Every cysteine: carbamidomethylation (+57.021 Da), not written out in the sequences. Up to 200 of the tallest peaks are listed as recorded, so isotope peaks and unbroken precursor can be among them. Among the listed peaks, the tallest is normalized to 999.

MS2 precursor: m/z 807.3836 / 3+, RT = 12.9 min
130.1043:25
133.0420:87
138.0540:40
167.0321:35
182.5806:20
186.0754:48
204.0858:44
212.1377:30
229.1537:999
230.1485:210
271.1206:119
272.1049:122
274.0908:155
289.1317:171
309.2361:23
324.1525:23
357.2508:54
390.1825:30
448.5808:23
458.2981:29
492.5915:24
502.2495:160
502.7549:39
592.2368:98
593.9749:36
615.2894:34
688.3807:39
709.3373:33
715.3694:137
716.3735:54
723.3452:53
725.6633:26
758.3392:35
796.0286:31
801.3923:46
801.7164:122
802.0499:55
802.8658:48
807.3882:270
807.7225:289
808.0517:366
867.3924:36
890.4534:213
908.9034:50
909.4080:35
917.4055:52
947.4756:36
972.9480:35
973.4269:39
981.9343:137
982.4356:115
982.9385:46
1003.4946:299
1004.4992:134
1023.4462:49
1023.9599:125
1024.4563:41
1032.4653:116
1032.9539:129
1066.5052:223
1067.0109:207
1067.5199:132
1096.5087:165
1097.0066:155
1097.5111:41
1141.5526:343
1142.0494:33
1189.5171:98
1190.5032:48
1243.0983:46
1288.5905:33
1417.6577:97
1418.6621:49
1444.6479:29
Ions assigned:
229.15  y(2) +PL
357.25  y(3) +K
458.30  y(4) +T
688.38  y(6) +TE
1417.66  y(12)
709.34  y(12) 2+
1066.51  y(19) 2+
289.13  b(2) +CK
390.18  b(3) +T
592.24  b(5) +SD
1003.49  b(9)
502.25  b(9) 2+
615.29  b(11) 2+ +PE
802.87  b(14) 2+ +SQC
917.41  b(16) 2+ +QT
981.93  b(17) 2+ +E
1032.47  b(18) 2+ +T
1096.51  b(19) 2+ +K
271.12  b(2)-H2O
272.10  b(2)-NH3
908.90  b(16)-NH3 2+
972.95  b(17)-H2O 2+
973.43  b(17)-NH3 2+
1023.45  b(18)-H2O 2+
1023.96  b(18)-NH3 2+
133.04  a(1)
801.39  parent-H2O 3+
801.72  parent-NH3 3+
807.39  parent 3+
212.14  int KT-H2O
230.15  int KT
502.75  b(9) 2+ isotope
802.05  parent-NH3 3+ isotope
807.72  parent 3+ isotope
808.05  parent 3+ 2nd isotope
909.41  b(16)-NH3 2+ isotope
982.44  b(17) 2+ isotope
982.94  b(17) 2+ 2nd isotope
1004.50  b(9) isotope
1024.46  b(18)-NH3 2+ isotope
1067.01  y(19) 2+ isotope
1067.52  y(19) 2+ 2nd isotope
1097.01  b(19) 2+ isotope
1097.51  b(19) 2+ 2nd isotope
1418.66  y(12) isotope
Peptide call: CKTSDGRVVPESQCQTETKPL, probability 99%
Theoretical neutral mass: 2419.1472 Da
Error: -7.5 ppm
Matched intensity: 76%
Backbone bonds with an ion: 11 of 20
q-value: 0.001
Species: Mus musculus
Neutral mass: 2419.129 Da
Residues the ladder does not order: C1-K2, S4-D5, G6-V9, P10-E11, S12-C14, P20-L21

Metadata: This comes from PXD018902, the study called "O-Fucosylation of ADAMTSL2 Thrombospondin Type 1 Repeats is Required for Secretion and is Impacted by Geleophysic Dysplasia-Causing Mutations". Organism of origin: Mus musculus. Experimental condition: strain: HEK293T (expression host); material: purified recombinant ADAMTSL2-Myc-6xHis protein. Protease: chymotrypsin. Peptides were fragmented with HCD and the spectra were recorded on Q Exactive.